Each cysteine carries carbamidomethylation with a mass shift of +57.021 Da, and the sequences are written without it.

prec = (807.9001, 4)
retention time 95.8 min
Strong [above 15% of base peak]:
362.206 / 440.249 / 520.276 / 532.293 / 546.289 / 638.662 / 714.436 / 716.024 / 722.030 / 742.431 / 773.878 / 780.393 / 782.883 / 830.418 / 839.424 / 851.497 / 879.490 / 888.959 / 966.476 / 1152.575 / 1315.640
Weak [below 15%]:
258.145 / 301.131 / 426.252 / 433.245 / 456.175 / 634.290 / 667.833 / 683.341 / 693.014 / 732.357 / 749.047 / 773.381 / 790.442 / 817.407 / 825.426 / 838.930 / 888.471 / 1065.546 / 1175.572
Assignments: 362.206 is y3 | 433.245 is y4 | 520.276 is y5 | 683.341 is y6 | 780.393 is y7 | 966.476 is y8 | 1065.546 is y9 | 1152.575 is y10 | 1315.640 is y11 | 1175.572 is y20^2 | 532.293 is b4 | 742.431 is b6 | 879.490 is b7 | 440.249 is b7^2 | 546.289 is b9^2 | 667.833 is b11^2 | 732.357 is b12^2 | 782.883 is b13^2 | 839.424 is b14^2 | 888.959 is b15^2 | 638.662 is b16^3 | 693.014 is b17^3 | 722.030 is b18^3 | 258.145 is y2-NH3 | 773.878 is b13-H2O^2 | 830.418 is b14-H2O^2 | 714.436 is a6 | 851.497 is a7 | 301.131 is internal-HY | 456.175 is internal-PDQD | 634.290 is internal-PYSASQ
First choice: FRVEPLHPDQDQ[+0.9840]TLVHYSVWPYSASQK
Probability correct: 90%
Could also be: FRVEPLHPDQ[+0.9840]DQTLVHYSVWPYSASQK (confidence 5%)
The peaks do not settle the modification site.
Mods: deamidation on Q12
Molecular formula: C148H214N38O44
Share of listed intensity explained: 87%
Bonds covered: 18 of 26
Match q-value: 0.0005
Observed mass: 3227.571 Da

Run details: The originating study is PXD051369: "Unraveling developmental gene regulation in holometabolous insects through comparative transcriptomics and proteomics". Species of origin: Bombyx mori. Developmental time course of the silkworm Bombyx mori covering egg, larval, pupal and adult stages, profiled by paired proteomics and 3' RNA-seq from the same whole-animal samples. Five pooled replicates per timepoint were measured by label-free single-shot proteomics to characterise stage-specific protein dynamics and compare them with transcripts and with Drosophila melanogaster. Sample details: material: whole animal; time: egg, freshly laid (white); stage: egg. enzyme=trypsin. Run on Orbitrap Exploris 480, fragmented with HCD.